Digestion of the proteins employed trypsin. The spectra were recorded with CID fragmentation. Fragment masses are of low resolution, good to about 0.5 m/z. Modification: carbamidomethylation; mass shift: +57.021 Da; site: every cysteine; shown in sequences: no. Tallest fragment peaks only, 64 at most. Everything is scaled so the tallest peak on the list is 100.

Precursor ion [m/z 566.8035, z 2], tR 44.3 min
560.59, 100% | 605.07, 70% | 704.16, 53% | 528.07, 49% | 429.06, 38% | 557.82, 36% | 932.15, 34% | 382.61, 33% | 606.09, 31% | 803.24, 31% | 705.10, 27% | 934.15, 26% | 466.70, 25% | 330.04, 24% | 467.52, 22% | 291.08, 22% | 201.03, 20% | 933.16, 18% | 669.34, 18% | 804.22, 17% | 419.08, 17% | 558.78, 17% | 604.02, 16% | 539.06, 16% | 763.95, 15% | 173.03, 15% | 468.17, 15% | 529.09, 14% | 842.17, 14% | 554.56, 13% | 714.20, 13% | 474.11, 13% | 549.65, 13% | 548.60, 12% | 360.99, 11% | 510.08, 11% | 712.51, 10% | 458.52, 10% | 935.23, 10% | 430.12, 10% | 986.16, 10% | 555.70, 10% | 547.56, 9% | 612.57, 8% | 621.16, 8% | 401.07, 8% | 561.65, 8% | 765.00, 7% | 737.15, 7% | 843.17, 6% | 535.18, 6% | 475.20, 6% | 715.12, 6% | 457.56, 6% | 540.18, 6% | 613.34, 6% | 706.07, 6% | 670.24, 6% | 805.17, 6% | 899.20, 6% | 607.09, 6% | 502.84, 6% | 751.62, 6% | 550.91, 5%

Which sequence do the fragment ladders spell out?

Converting the precursor at m/z 566.8035 (2+) to neutral mass gives 1131.592 Da.

The y ladder begins at 19.018 (water plus a proton) and is read from the C-terminus:
y 291.08: +272.06 = a gap of unknown composition
y 419.08: +128.00 = K/Q
y 605.07: +185.99 = W
y 704.16: +99.09 = V
y 803.24: +99.08 = V
y 932.15: +128.91 = E
The gap from the last y ion to the whole peptide (MH+) is 200.45, which corresponds to a gap (could be A + E, or L/I + S, or T + V, in either order)

b series, read from the N-terminus, starting from a proton (1.007):
b2 201.03: +200.02 = a gap (could be A + E, or L/I + S, or T + V, in either order)
b3 330.04: +129.01 = E
b4 429.06: +99.02 = V
b5 528.07: +99.01 = V
b6 714.20: +186.13 = W
b7 842.17: +127.97 = K/Q
b8 899.20: +57.03 = G
b9 986.16: +86.96 = S
How far from the last b ion to MH+ minus water? 128.43 = K/Q

From these steps alone: [200.02]EVVW(K/Q)GS(K/Q).

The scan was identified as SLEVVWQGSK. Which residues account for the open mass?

The gap of 200.02 is SL, calculated 200.116.
Its calculated mass is 1131.592 Da, and the precursor gives 1131.592.

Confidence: almost certain
Fragment ions:
ion	m/z
y5	605.07
y6	704.16
b5	528.07
b4	429.06
precursor-H2O^2+	557.82
y8	932.15
y5 M+1	606.09
y7	803.24
y6 M+1	705.10
y8^2+	466.70
b3	330.04
y3	291.08
b2	201.03
y8 M+1	933.16
y7 M+1	804.22
y4	419.08
a2	173.03
b5 M+1	529.09
b7	842.17
b6	714.20
b5-H2O	510.08
b4 M+1	430.12
b9	986.16
b7 M+1	843.17
b6 M+1	715.12
y8-H2O^2+	457.56
b8	899.20